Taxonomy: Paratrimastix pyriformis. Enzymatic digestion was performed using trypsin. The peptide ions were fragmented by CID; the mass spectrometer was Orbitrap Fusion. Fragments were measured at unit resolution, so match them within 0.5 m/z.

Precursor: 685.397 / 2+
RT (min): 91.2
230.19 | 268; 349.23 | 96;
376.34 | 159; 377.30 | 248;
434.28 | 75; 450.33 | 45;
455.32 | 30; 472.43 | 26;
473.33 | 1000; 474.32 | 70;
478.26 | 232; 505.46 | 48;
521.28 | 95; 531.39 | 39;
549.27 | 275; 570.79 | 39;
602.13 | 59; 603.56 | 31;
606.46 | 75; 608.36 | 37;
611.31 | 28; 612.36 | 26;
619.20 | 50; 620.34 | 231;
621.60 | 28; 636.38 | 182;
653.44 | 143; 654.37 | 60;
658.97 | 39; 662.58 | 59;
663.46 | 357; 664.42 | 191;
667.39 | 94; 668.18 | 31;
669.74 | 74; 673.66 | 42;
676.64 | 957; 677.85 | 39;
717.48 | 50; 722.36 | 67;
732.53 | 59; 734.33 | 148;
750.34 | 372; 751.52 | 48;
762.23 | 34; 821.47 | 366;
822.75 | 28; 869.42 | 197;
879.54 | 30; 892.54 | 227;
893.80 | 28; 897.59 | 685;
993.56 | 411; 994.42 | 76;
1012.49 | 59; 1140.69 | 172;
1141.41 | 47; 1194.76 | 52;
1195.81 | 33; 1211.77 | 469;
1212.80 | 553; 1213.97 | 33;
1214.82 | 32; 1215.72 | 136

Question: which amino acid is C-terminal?
The residue is lysine (K).

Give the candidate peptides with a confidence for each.
(tmt)-FTASNFPK(tmt)
Conf.: high, 99%

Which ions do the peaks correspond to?
ion	m/z
y(2)	473.33
p-H2O++	676.64
b(6)	897.59
y(7)	993.56
b(5)	750.34
y(5)	821.47
b(3)	549.27
b(1)	377.30
b(2)	478.26
y(3)	620.34
y(6)	892.54
a(6)	869.42
b(4)	636.38
y(1)	376.34
y(4)	734.33
a(1)	349.23
a(3)	521.28
y(2) M+1	474.32
a(5)	722.36
b(5)-H2O	732.53
y(4)-NH3	717.48
b(5) M+1	751.52
a(2)	450.33
b(3)-H2O	531.39
a(4)	608.36
y(2)-H2O	455.32
b(6)-H2O	879.54

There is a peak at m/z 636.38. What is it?
m/z 636.38 is due to b(4), that is, the first 4 residues (FTAS), charge 1+.